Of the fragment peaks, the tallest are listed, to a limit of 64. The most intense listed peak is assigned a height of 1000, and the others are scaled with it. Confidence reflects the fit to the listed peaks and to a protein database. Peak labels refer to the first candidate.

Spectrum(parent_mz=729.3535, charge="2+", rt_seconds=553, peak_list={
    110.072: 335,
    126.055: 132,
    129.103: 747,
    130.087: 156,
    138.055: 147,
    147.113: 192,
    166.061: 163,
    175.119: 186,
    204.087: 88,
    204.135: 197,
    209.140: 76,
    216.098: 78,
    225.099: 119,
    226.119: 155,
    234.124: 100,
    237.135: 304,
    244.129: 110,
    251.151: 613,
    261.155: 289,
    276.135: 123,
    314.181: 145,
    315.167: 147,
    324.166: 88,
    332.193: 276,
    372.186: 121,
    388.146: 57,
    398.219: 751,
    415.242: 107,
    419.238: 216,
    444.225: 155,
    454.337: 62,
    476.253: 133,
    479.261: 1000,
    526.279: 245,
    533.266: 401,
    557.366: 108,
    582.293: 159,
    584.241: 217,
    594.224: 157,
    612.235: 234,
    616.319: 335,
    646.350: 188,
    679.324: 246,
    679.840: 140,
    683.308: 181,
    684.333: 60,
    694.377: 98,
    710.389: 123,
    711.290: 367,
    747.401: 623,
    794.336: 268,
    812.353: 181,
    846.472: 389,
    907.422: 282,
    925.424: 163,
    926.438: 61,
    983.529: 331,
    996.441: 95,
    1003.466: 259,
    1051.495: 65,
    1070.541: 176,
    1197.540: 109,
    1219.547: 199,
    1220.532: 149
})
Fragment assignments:
* 147.113 = y1 +K
* 261.155 = y2 +N
* 476.253 = y4 +SQ
* 533.266 = y5 +G
* 646.350 = y6 +I
* 747.401 = y7 +T
* 846.472 = y8 +V
* 983.529 = y9 +H
* 1070.541 = y10 +S
* 388.146 = b4
* 612.235 = b6 +SH
* 812.353 = b8 +VT
* 925.424 = b9 +I
* 1197.540 = b12 +GSQ
* 129.103 = y1-H2O
* 130.087 = y1-NH3
* 244.129 = y2-NH3
* 372.186 = y3-NH3
* 594.224 = b6-H2O
* 794.336 = b8-H2O
* 907.422 = b9-H2O
* 1051.495 = b11-H2O
* 584.241 = a6
* 324.166 = int(SHV)
* 110.072 = immonium H
Peptide: GDNTSHVTIGSQNK
Certainty: 0.99
Modified residues: none
Chemical formula: C58H96N20O24
Calculated monoisotopic mass: 1456.6906 Da
Cleavages seen: 9 of 13
Organism: Apis mellifera
Residues whose order the peaks leave open: G1-T4, S11-Q12

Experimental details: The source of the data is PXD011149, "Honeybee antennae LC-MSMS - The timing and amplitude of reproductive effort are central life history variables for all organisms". Sample species: Apis mellifera. Proteolytic enzyme: trypsin. These spectra were measured on Q Exactive.